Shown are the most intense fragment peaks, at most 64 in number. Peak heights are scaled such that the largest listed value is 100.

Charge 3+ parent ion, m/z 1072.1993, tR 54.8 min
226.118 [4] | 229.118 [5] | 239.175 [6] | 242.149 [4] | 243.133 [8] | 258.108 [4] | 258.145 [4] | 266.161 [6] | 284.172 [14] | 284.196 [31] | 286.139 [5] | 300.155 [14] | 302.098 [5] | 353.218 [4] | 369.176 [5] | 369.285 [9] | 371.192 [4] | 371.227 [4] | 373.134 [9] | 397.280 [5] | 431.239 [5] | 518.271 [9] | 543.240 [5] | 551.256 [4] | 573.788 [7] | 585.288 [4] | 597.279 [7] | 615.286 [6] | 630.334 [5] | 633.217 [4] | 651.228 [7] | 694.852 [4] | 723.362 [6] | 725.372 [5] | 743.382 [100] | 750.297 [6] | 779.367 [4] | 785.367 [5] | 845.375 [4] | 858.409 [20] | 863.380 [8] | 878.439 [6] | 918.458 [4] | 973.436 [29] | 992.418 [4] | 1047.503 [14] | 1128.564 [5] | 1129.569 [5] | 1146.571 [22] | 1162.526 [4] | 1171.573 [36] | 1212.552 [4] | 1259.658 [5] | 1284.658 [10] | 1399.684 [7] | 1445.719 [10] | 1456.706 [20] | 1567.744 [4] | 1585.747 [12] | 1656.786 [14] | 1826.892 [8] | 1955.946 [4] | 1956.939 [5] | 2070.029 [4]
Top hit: LGIISDM[Oxidation]TAEVLEGLAEGDIVVDDPQSFHK [99%]
Mass error: +0.3 ppm
Bond coverage: 20 of 29
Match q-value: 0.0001
Observed mass: 3213.576 Da
Fragment matches:
226.118 [4] <internal PQ> | 229.118 [5] <internal EV> | 239.175 [6] <none> | 242.149 [4] <internal GLA> | 243.133 [8] <internal LE> | 258.108 [4] <internal AEG> | 258.145 [4] <none> | 266.161 [6] <y2-H2O> | 284.172 [14] <y2> | 284.196 [31] <b3> | 286.139 [5] <internal GDI> | 300.155 [14] <internal AEV> | 302.098 [5] <internal EGD> | 353.218 [4] <none> | 369.176 [5] <none> | 369.285 [9] <a4> | 371.192 [4] <internal EGLA> | 371.227 [4] <internal GIIS> | 373.134 [9] <internal AEGD> | 397.280 [5] <b4> | 431.239 [5] <y3> | 518.271 [9] <y4> | 543.240 [5] <none> | 551.256 [4] <none> | 573.788 [7] <none> | 585.288 [4] <none> | 597.279 [7] <internal PQSFH> | 615.286 [6] <none> | 630.334 [5] <none> | 633.217 [4] <none> | 651.228 [7] <none> | 694.852 [4] <none> | 723.362 [6] <none> | 725.372 [5] <y6-H2O> | 743.382 [100] <y6> | 750.297 [6] <none> | 779.367 [4] <none> | 785.367 [5] <none> | 845.375 [4] <none> | 858.409 [20] <y7> | 863.380 [8] <none> | 878.439 [6] <none> | 918.458 [4] <b9> | 973.436 [29] <y8> | 992.418 [4] <none> | 1047.503 [14] <b10> | 1128.564 [5] <b11-H2O> | 1129.569 [5] <b11-H2O M+1> | 1146.571 [22] <b11> | 1162.526 [4] <none> | 1171.573 [36] <y10> | 1212.552 [4] <none> | 1259.658 [5] <b12> | 1284.658 [10] <y11> | 1399.684 [7] <y12> | 1445.719 [10] <b14> | 1456.706 [20] <y13> | 1567.744 [4] <y14-H2O> | 1585.747 [12] <y14> | 1656.786 [14] <y15> | 1826.892 [8] <y17> | 1955.946 [4] <y18> | 1956.939 [5] <y18 M+1> | 2070.029 [4] <none>

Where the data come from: Sample conditions: organism: SEM1b microbial consortium (Ruminiclostridium thermocellum, Coprothermobacter proteolyticus, Methanothermobacter thermautotrophicus and others); material: cells from culture; medium: spruce cellulose medium; time: 18 h. For digestion, trypsin was used. Fragmentation: HCD; instrument: Q Exactive.